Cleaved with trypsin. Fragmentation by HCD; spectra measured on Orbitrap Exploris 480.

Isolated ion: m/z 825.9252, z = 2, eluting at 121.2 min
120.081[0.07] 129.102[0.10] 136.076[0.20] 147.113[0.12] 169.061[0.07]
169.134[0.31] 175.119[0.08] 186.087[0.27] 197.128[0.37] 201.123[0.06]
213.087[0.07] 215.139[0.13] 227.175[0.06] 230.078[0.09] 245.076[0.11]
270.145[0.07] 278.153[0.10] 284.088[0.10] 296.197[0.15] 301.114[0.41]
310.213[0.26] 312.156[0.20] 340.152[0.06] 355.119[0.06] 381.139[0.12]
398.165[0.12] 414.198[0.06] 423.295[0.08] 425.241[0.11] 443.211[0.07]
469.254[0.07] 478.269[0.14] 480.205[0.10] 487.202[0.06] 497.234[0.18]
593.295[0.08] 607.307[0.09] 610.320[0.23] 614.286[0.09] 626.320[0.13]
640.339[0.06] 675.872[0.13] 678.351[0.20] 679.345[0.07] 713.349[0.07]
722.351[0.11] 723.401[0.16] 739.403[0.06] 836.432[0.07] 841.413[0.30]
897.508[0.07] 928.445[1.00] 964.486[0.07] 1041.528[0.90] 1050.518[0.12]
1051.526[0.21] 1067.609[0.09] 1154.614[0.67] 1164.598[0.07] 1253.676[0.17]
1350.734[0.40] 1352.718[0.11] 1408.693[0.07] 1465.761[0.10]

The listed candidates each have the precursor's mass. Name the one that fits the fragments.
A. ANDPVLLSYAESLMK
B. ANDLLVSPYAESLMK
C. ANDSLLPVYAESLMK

Candidate A: ANDPVLLSYAESLMK. Series b and y, matched ions: 19 for A, 12 for B and 11 for C.

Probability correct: 99%
Fragment ions:
928.445: y8
1041.528: y9
1154.614: y10
301.114: b3
1350.734: y12
197.128: internal PV
169.134: internal PV-CO
841.413: y7
186.087: b2
310.213: internal PVL
610.320: b6
136.076: Imm-Y
312.156: internal DPV
678.351: y6
497.234: b5
1253.676: y11
723.401: b7
478.269: y4
675.872: y12 2+
398.165: b4
381.139: b4-NH3
147.113: y1
425.241: internal DPVL
480.205: b5-NH3
129.102: y1-H2O
1465.761: y13
278.153: y2
284.088: b3-NH3
607.307: y5
230.078: internal ND
593.295: b6-NH3
423.295: internal PVLL
213.087: internal DP
169.061: b2-NH3
227.175: internal LL
201.123: internal LS